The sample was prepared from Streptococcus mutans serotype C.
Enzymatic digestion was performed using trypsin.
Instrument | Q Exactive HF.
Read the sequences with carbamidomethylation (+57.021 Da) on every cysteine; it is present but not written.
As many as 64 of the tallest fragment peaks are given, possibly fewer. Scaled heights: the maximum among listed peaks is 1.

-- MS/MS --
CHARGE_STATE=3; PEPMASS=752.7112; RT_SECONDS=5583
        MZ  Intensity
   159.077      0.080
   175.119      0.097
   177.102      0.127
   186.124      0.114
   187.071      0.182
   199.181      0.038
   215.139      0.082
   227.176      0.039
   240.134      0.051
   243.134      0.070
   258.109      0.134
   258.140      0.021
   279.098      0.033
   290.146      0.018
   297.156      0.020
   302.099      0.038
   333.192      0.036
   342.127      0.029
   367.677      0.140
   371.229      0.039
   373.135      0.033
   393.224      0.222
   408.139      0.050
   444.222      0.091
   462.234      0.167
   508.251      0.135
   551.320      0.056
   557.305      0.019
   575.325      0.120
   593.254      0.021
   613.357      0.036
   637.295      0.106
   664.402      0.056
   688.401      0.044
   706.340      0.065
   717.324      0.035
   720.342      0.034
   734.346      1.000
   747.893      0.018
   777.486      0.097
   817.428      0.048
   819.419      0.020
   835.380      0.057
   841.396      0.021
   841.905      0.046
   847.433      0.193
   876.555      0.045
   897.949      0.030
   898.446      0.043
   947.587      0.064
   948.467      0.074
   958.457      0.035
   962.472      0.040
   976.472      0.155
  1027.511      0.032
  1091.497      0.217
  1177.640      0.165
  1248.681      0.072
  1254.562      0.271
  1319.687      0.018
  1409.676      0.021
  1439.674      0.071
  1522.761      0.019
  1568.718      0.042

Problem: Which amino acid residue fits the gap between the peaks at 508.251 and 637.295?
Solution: The step is 129.044; glutamate (E) has residue mass 129.043 and matches it.

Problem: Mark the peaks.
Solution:
* 175.119 = y1 +R
* 393.224 = y3 +AF
* 508.251 = y4 +D
* 637.295 = y5 +E
* 734.346 = y6 +P
* 367.677 = y6^2
* 847.433 = y7 +L
* 976.472 = y8 +E
* 1091.497 = y9 +D
* 1254.562 = y10 +Y
* 1439.674 = y12 +GK
* 720.342 = y12^2
* 1568.718 = y13 +E
* 897.949 = y15^2 +IL
* 962.472 = y16^2 +E
* 333.192 = b3 +GFK
* 462.234 = b4 +E
* 688.401 = b6 +IL
* 717.324 = y6-NH3
* 958.457 = y8-H2O
* 444.222 = b4-H2O
* 557.305 = b5-H2O
* 177.102 = a2
* 186.124 = GK internal
* 199.181 = IL-CO internal
* 215.139 = EI-CO internal
* 227.176 = IL internal
* 243.134 = EI internal
* 279.098 = YD internal
* 342.127 = PED internal
* 371.229 = KEI internal
* 408.139 = YDE internal
* 898.446 = y15^2 13C

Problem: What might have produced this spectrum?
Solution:
1) GFKEILEGKYDELPEDAFR [0.99]
Further peaks fit a co-eluting peptide: DAAANDAVILFVGTK, charge 2, m/z 752.90; its peaks: b2 187.071, b3 258.109, y5 551.320, y6 664.402, y7 777.486, y8 876.555, y9 947.587